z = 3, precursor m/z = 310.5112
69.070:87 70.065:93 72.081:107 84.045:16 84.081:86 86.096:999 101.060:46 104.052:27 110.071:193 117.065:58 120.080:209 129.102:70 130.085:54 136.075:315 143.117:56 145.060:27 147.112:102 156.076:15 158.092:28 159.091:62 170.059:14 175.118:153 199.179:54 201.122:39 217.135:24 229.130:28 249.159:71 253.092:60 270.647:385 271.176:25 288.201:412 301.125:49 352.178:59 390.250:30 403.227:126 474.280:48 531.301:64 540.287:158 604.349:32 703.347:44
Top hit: ILYHDLR
Confidence in the match: confident, 99%
Modifications: none | Calculated mass: 928.5131 Da | Bonds covered: 5 of 6 | Precursor neutral mass: 928.512 Da | Stretches of unproven order: none
Peak labels: y1 175.118; y2 288.201; y3 403.227; y4 540.287; y4++ 270.647; y5 703.347; y5++ 352.178; y1-NH3 158.092; y2-NH3 271.176; a2 199.179; int(HD) 253.092; int(YH) 301.125; Imm-L/I 86.096; Imm-H 110.071; Imm-Y 136.075

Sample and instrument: Species sampled: Mytilus edulis. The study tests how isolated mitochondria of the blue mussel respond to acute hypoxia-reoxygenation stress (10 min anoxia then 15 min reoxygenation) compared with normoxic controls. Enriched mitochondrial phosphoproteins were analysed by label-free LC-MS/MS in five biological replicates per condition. Sample conditions: material: digestive gland mitochondria; extract: phosphoprotein enrichment; treatment: normoxic control. Peptides were produced with trypsin as the protease. The measurements were made on Q Exactive.